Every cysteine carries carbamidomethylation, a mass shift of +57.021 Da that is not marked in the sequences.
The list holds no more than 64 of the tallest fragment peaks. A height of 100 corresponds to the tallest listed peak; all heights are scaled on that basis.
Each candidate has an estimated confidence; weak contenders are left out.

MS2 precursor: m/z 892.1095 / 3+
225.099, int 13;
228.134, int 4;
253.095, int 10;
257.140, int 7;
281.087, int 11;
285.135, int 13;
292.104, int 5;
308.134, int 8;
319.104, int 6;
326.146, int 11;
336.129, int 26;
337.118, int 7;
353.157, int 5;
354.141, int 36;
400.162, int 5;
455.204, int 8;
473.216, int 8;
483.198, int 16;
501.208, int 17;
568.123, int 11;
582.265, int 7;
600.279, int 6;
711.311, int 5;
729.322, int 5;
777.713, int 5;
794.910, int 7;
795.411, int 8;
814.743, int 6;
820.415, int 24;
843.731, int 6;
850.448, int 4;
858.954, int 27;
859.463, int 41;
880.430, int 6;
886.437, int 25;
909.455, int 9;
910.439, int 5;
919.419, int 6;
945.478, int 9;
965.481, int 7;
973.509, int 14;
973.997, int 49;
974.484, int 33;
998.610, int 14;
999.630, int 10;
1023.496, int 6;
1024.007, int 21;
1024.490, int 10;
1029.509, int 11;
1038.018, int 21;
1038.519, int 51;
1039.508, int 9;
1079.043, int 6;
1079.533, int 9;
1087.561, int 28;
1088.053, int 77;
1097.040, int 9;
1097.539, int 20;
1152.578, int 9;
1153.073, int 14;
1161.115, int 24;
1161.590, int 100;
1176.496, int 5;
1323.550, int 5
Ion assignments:
a3: 326.15
b3-H2O: 336.13
b3-NH3: 337.12
b3: 354.14
int(N[Deamidated]HF): 400.16
a4: 473.22
b4-H2O: 483.20
b4: 501.21
b5-H2O: 582.27
b5: 600.28
b6-H2O: 711.31
b6: 729.32
y14-NH3++: 850.45
y14++: 858.95
y14++ 13C: 859.46
parent-NH3+++: 886.44
y17++: 973.51
y8: 998.61
y18-NH3++: 1029.51
y18++: 1038.02
y18++ 13C: 1038.52
y19-NH3++: 1079.04
y19++: 1087.56
y20-NH3++: 1152.58
y20-NH3++ 13C: 1153.07
Peptide matches:
* TN[Deamidated]HFVEGGDFGNREDQINNLLRK (confidence 70%)
* TNHFVEGGDFGN[Deamidated]REDQINNLLRK (confidence 10%)
The site of the modification is ambiguous.
Measured neutral mass: 2673.307 Da

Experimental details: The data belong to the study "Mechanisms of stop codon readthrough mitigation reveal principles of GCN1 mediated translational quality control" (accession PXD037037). Species listed for the study: Caenorhabditis elegans and Homo sapiens. Protease for the digest: trypsin. How were the spectra acquired? On Q Exactive HF, using HCD.